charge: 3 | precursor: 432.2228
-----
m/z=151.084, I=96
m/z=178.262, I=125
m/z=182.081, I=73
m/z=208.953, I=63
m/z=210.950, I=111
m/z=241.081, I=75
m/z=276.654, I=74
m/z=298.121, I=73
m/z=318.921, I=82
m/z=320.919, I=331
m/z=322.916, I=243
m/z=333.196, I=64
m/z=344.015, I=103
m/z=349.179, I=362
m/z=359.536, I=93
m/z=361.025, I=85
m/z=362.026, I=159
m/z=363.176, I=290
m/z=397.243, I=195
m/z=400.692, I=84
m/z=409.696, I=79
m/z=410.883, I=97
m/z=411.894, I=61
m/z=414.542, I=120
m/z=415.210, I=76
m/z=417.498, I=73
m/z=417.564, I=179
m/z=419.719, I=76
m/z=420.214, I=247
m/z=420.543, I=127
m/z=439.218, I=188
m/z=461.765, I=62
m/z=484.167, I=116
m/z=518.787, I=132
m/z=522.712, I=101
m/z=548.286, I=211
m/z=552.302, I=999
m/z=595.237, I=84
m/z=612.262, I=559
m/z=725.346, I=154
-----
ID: EENEKLLKEY
Confidence: very high, 99%
PTMs: none
Bonds covered: 7 of 9
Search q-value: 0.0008
Protein's organism: Homo sapiens
Measured neutral mass: 1293.647 Da
Order not shown by the fragments: K8-E9
What each peak is: 182.081 (y1+), 439.218 (y3+), 552.302 (y4+), 276.654 (y4++), 333.196 (y5++), 397.243 (y6++), 461.765 (y7++), 518.787 (y8++), 241.081 (b2-H2O+), 484.167 (b4-H2O+), 612.262 (b5-H2O+), 725.346 (b6-H2O+), 363.176 (b6-H2O++), 419.719 (b7-H2O++), 420.214 (b7-NH3++), 548.286 (b9-H2O++)

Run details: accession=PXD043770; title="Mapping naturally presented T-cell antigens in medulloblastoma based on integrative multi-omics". Taxonomy: Homo sapiens. Conditions of this sample: material: brain tumor tissue; clinical group: medulloblastoma; extract: HLA class I immunoprecipitation (W6/32). The peptides were analyzed without enzymatic digestion. The fragmentation method was CID, and the measurements were made on Orbitrap Fusion Lumos.